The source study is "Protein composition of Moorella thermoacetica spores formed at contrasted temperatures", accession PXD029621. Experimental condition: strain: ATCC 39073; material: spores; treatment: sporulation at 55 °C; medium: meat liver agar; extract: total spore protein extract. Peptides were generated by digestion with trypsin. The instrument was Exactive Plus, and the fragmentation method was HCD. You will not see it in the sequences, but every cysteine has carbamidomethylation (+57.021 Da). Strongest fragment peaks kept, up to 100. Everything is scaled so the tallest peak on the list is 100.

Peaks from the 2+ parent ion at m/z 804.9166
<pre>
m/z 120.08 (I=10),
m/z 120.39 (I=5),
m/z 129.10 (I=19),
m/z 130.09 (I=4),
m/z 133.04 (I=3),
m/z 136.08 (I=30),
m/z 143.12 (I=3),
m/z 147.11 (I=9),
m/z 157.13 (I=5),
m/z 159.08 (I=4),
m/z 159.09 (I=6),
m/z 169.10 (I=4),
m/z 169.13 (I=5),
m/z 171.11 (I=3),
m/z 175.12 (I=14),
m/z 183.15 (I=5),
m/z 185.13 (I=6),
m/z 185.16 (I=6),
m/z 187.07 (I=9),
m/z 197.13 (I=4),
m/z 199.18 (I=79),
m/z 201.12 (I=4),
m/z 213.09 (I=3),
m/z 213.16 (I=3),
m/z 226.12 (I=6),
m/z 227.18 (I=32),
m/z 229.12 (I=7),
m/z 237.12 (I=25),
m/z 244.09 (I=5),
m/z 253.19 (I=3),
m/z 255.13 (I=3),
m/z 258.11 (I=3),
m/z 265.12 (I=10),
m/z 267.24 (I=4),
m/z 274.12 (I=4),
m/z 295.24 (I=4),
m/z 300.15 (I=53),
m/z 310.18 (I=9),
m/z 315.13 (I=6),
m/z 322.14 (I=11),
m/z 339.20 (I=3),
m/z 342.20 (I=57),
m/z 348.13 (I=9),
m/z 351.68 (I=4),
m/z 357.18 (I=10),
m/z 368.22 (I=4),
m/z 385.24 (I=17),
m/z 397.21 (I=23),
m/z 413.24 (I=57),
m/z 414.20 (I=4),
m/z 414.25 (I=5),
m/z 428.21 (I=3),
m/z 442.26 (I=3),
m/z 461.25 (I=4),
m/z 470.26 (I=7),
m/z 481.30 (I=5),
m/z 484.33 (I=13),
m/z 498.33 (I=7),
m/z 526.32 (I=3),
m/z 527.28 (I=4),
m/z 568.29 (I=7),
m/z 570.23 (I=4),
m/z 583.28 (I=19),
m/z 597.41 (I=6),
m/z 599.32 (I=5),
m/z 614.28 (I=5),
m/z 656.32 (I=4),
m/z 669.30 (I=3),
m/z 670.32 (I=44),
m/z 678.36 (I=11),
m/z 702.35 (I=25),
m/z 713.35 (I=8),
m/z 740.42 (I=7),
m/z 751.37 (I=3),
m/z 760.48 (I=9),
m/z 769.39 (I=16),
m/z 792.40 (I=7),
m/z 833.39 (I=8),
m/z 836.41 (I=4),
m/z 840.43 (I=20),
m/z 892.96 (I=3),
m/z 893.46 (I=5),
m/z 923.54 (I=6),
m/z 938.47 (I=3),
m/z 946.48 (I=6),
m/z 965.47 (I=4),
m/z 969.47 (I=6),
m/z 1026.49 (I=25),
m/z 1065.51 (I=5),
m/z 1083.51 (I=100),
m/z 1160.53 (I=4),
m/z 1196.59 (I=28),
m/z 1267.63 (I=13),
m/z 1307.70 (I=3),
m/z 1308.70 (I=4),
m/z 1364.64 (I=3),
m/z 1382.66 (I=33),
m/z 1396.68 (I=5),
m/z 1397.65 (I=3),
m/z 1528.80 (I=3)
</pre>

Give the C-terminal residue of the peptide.
K, lysine.

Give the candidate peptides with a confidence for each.
  LIDALGGEAVSWSYK (99%)

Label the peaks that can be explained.
y1-H2O 129.10
y1-NH3 130.09
imm Y 136.08
internal-LG-CO 143.12
y1 147.11
internal-AL-CO 157.13
internal-DA-CO 159.08
imm W 159.09
internal-LG 171.11
internal-AL 185.13
internal-DA 187.07
a2 199.18
internal-ID-CO 201.12
b2 227.18
internal-ID 229.12
internal-GGE 244.09
internal-GEA 258.11
internal-SW 274.12
internal-IDA 300.15
y2 310.18
internal-GGEA 315.13
b3 342.20
internal-DALG 357.18
a4 385.24
y3 397.21
b4 413.24
a5 498.33
b5 526.32
y4 583.28
y5 670.32
y6-H2O 751.37
y6 769.39
y7 840.43
y8 969.47
y9 1026.49
y10-H2O 1065.51
y10 1083.51
y11 1196.59
y12 1267.63
y13-H2O 1364.64
y13 1382.66

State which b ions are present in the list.
b2, b3, b4 and b5.

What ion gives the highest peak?
m/z: 1083.51 | Ion: y10 | Description: the last 10 residues (GGEAVSWSYK), charge 1+

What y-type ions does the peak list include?
y1, y2, y3, y4, y5, y6, y7, y8, y9, y10, y11, y12 and y13.

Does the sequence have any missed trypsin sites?
No missed cleavages.